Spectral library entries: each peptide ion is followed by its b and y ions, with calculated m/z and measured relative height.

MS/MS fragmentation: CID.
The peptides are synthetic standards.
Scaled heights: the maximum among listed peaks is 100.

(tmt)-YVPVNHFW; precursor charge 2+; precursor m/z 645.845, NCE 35
205.0972 <1> = y1; 352.1656 <9> = y2; 393.2336 <2> = b1; 400.1979 <2> = y6++; 470.2661 <100> = b6++
489.2245 <5> = y3; 492.3019 <11> = b2; 543.8004 <79> = b7++; 589.3547 <5> = b3; 603.2674 <9> = y4
688.4232 <7> = b4; 702.3358 <1> = y5; 799.3886 <6> = y6; 802.4661 <35> = b5; 898.4570 <1> = y7
939.5250 <14> = b6

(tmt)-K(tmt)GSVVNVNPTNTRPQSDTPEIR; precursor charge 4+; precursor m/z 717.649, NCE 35
288.2030 <28> = y2; 294.2177 <2> = b1++; 322.7284 <1> = b2++; 366.2444 <8> = b3++; 400.2107 <2> = y10+++
415.7787 <13> = b4++; 417.2456 <2> = y3; 465.3128 <15> = b5++; 473.2354 <4> = y8++; 505.5901 <2> = y13+++
514.2984 <3> = y4; 522.3343 <37> = b6++; 537.9410 <4> = y14+++; 571.8685 <38> = b7++; 575.9553 <2> = y15+++
587.4281 <3> = b1; 599.8124 <1> = y10++; 608.9781 <1> = y16+++; 609.3598 <13> = b13+++; 615.3461 <50> = y5
628.8900 <54> = b8++; 641.7107 <4> = b14+++; 644.4496 <3> = b2; 646.9924 <2> = y17+++; 650.3362 <3> = y11++
677.4164 <2> = b9++; 680.0153 <3> = y18+++; 684.3969 <32> = b15+++; 707.3577 <4> = y12++; 727.9402 <4> = b10++
730.3730 <1> = y6; 731.4816 <3> = b3; 751.7499 <100> = b17+++; 757.8815 <5> = y13++; 761.0559 <1> = y21+++
784.9617 <3> = b11++; 785.4325 <14> = b18+++; 806.4079 <17> = y14++; 817.4050 <4> = y7; 830.5500 <2> = b4
835.4855 <3> = b12++; 860.7976 <31> = b20+++; 863.4294 <24> = y15++; 898.4922 <3> = b21+++; 912.9636 <5> = y16++
913.5361 <8> = b13++; 929.6184 <4> = b5; 945.4636 <1> = y8; 962.0624 <5> = b14++; 969.9850 <15> = y17++
1019.5192 <10> = y18++; 1026.0917 <2> = b15++; 1042.5164 <8> = y9; 1043.6614 <9> = b6; 1069.0535 <1> = y19++
1069.6078 <4> = b16++; 1112.5695 <2> = y20++; 1127.1212 <3> = b17++; 1141.0802 <3> = y21++; 1142.7297 <3> = b7
1177.6450 <5> = b18++; 1256.7727 <4> = b8; 1290.6927 <1> = b20++

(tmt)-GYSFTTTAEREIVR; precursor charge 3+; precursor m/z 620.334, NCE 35
175.1190 <4> = y1; 274.1874 <2> = y2; 287.1917 <3> = b1; 336.7112 <20> = y5++; 387.2714 <24> = y3
436.7511 <3> = y7++; 450.2550 <6> = b2; 487.2749 <6> = y8++; 516.3140 <11> = y4; 537.2870 <18> = b3
588.3226 <12> = y10++; 661.8568 <9> = y11++; 672.4152 <15> = y5; 684.3555 <20> = b4; 705.3728 <8> = y12++
736.8646 <56> = b11++; 785.4031 <21> = b5; 786.9045 <12> = y13++; 793.4066 <71> = b12++; 801.4577 <2> = y6
842.9408 <100> = b13++; 872.4948 <1> = y7; 886.4508 <5> = b6; 987.4985 <3> = b7; 1058.5356 <4> = b8
1187.5781 <7> = b9